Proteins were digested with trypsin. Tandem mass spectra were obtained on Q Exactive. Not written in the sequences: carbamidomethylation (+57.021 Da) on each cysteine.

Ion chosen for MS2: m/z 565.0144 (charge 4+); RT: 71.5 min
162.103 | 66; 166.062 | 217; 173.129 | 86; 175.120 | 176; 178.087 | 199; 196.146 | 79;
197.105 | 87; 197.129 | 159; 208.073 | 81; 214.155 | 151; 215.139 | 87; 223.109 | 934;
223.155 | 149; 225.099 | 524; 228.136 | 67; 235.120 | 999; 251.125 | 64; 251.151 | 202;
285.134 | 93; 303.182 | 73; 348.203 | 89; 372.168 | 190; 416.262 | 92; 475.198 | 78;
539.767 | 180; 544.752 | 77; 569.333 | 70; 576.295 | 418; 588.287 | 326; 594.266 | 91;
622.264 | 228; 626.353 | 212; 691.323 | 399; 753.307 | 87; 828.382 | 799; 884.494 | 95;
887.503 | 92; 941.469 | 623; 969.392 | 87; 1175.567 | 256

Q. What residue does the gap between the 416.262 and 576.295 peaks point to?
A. The two peaks differ by 160.033; this matches cysteine (C) with carbamidomethylation, residue mass 160.031.

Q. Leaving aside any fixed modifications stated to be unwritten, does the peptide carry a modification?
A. No modification to report.

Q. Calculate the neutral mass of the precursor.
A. (m/z − 1.00728) × 4 = 2256.028 Da.

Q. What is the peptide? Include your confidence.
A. SYSHFMESLPHLHDCLQR
Probability correct: 0.99

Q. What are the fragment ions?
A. 175.120 -> y1; 197.105 -> SH-CO internal; 223.109 -> a2; 223.155 -> HL-CO internal; 225.099 -> SH internal; 235.120 -> PH internal; 251.151 -> HL internal; 285.134 -> HF internal; 303.182 -> y2; 348.203 -> LPH internal; 372.168 -> SHF internal; 416.262 -> y3; 475.198 -> b4; 539.767 -> y8++; 576.295 -> y4; 588.287 -> y9++; 594.266 -> a5; 622.264 -> b5; 691.323 -> y5; 753.307 -> b6; 828.382 -> y6; 941.469 -> y7; 969.392 -> b8; 1175.567 -> y9